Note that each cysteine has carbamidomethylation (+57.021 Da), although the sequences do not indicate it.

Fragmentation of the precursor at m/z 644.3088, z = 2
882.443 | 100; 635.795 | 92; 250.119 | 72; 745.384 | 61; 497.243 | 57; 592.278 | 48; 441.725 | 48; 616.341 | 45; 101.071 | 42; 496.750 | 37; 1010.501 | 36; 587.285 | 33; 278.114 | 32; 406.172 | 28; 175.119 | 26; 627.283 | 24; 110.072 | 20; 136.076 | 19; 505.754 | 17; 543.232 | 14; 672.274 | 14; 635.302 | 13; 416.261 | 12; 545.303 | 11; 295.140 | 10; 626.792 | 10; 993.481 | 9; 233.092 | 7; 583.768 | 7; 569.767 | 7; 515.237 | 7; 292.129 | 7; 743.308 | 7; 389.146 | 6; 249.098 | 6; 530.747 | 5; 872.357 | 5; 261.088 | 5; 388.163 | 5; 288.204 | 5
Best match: NYQHEAEQLR
Match probability: 0.99
PTMs: none | Monoisotopic mass: 1286.6004 Da | Share of listed intensity explained: 88% | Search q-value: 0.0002 | Source protein: Unc-54 (WBGene00117763, A0A2A6B7G8) | Protein positions: 1354-1363
Interpreted peaks: immonium Q (101.07), immonium H (110.07), immonium Y (136.08), y1 (175.12), a2 (250.12), b2-17 (261.09), b2 (278.11), y2 (288.20), int YQ (292.13), b3-18 (388.16), b3-17 (389.15), b3 (406.17), y3 (416.26), y7(2+) (441.73), y8-18(2+) (496.75), y8-17(2+) (497.24), y8(2+) (505.75), a4 (515.24), b4 (543.23), y4 (545.30), y9(2+) (587.29), y5 (616.34), precursor-18(2+) (635.30), precursor-17(2+) (635.80), b5 (672.27), b6 (743.31), y6 (745.38), b7 (872.36), y7 (882.44), y8-17 (993.48), y8 (1010.50)

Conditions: The study's record names Caenorhabditis briggsae and Pristionchus pacificus. Digestion of the proteins employed trypsin. How were the spectra acquired? On Q Exactive Plus, using HCD.